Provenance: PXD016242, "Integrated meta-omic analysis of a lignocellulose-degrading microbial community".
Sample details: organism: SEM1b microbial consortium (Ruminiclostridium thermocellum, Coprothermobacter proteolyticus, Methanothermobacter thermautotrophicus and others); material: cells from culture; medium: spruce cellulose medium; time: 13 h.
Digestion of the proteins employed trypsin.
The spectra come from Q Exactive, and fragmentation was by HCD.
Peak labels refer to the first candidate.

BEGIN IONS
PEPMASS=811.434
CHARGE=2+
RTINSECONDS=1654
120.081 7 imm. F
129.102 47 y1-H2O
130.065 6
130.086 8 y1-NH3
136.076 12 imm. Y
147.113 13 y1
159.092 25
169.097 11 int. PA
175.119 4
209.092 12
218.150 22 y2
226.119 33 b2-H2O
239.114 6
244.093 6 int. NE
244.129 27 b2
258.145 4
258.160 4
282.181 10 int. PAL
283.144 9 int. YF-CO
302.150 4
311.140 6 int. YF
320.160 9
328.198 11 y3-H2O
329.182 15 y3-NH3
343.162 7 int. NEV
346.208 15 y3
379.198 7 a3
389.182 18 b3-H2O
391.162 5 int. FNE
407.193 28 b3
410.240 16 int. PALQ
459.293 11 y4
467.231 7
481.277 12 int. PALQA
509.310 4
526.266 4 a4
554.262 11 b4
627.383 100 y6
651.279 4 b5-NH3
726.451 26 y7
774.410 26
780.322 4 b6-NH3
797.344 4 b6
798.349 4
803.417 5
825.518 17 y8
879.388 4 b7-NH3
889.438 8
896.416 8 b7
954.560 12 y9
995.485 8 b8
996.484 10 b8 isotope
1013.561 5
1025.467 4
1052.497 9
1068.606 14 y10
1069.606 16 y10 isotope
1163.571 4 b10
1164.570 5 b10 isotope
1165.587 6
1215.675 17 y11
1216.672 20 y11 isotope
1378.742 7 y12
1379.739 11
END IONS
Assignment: DKYFNEVVPALQAK 99%
Modifications: none
Molecular formula: C75H116N18O22
Calculated monoisotopic mass: 1620.8512 Da
Backbone bonds with an ion: 11 of 13
Protein's organism: Acetivibrio thermocellus
Measured neutral mass: 1620.853 Da